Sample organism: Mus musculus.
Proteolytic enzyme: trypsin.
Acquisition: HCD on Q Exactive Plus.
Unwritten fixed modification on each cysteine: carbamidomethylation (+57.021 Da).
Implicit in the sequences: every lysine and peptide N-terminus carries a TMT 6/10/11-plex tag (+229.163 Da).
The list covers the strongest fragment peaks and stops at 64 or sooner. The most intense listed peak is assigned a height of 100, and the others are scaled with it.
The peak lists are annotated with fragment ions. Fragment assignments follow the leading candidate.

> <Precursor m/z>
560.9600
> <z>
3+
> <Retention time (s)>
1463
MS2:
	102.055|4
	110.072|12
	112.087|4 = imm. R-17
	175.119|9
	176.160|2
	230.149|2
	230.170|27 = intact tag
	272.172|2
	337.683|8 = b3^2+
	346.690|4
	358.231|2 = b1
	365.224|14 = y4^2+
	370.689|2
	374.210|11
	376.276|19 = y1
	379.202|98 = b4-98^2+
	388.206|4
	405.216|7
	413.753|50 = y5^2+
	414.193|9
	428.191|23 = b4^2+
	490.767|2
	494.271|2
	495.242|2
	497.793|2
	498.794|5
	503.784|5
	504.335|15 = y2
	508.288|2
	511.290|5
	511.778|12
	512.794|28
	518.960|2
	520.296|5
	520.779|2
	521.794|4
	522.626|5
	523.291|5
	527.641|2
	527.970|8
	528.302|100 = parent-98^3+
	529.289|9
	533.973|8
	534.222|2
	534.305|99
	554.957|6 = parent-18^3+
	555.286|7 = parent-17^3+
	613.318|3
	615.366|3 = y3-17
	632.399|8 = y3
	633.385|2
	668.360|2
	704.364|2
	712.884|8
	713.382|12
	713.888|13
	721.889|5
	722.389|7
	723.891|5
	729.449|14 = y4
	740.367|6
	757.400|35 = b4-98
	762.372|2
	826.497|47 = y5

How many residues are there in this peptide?
Length: 9 residues.

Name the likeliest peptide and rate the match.
QCRT(ph)PPQQK (confidence 99%)

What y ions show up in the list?
y1, y2, y3, y4 and y5.

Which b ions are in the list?
b1, b3 and b4.

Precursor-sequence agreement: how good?
The calculated m/z equals 560.9601; accordingly, the error equals -0.1 ppm.